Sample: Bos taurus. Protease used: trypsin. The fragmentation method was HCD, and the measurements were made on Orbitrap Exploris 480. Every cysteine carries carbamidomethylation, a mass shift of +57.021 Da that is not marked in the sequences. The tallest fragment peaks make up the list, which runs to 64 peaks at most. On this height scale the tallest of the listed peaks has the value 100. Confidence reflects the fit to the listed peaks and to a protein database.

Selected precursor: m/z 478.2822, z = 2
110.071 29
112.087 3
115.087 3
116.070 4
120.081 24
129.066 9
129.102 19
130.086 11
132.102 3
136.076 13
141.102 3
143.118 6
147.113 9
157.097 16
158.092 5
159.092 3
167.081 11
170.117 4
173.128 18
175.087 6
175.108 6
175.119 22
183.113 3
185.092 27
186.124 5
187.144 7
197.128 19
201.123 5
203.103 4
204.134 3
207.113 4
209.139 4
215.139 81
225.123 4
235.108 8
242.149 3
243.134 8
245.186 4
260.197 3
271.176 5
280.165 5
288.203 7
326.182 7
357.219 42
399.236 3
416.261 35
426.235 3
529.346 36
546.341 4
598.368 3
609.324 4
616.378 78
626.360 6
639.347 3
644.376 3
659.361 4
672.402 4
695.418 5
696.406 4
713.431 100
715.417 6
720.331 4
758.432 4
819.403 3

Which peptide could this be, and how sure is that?
EIPSIGAIR (confidence 0.99)

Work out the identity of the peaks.
713.431 is y7, 215.139 is a2, 616.378 is y6, 357.219 is y7^2+, 529.346 is y5, 416.261 is y4, 185.092 is internal PS, 175.119 is y1, 173.128 is internal SI-CO, 157.097 is internal PS-CO, 167.081 is internal PS-H2O, 129.066 is internal GA, 243.134 is b2, 288.203 is y2, 201.123 is internal SI, 158.092 is y1-NH3, 271.176 is y2-NH3, 695.418 is y7-H2O, 225.123 is b2-H2O, 696.406 is y7-NH3, 242.149 is internal IGA, 598.368 is y6-H2O, 112.087 is imm R-NH3, 399.236 is y4-NH3, 426.235 is internal PSIGA, 183.113 is internal SI-H2O

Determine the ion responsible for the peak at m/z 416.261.
mz=416.261; ion=y4; description=the last 4 residues (GAIR), charge 1+

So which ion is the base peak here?
The ion at m/z 713.431 is y7, corresponding to the last 7 residues (PSIGAIR), charge 1+.

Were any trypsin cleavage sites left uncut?
No, none.